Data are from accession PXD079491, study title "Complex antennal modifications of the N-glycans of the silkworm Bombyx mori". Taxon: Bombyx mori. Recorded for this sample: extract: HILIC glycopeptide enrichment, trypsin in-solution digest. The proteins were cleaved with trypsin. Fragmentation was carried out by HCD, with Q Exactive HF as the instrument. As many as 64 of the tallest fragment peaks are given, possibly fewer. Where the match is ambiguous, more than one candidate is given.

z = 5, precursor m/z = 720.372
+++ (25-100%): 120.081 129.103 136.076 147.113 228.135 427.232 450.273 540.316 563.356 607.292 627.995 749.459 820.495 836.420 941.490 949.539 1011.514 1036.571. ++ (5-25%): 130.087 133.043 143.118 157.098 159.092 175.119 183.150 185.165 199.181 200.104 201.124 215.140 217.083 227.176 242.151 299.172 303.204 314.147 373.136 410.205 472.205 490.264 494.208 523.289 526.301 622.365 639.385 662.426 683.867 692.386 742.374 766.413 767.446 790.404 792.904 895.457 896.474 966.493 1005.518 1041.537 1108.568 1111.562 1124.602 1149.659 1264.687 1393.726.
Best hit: GVASEVAGAVFGLQC(cam)AAGAPLSSMAALAEHYVTHVR (90%)
Formula: C157H249N45O48S2 | Theoretical neutral mass: 3596.7868 Da | Intensity explained: 32% | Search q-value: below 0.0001 | Observed mass: 3596.824 Da | Stretches of unproven order: G1-V2, S4-A9, V10-A17, G18-A19, P20-L21, S23-M24, A25-L27, A28-V35
What each peak is: 120.08 is immonium F | 129.10 is a2 | 133.04 is immonium C(cam) | 136.08 is immonium Y | 157.10 is b2 | 175.12 is y1 | 200.10 is internal AGA | 228.14 is b3 | 299.17 is internal GLQ | 628.00 is y17^3 | 683.87 is y12^2 | 742.37 is b9 | 792.90 is y14^2 | 836.42 is y15^2 | 941.49 is y17^2 | 1005.52 is y19^2 | 1111.56 is y9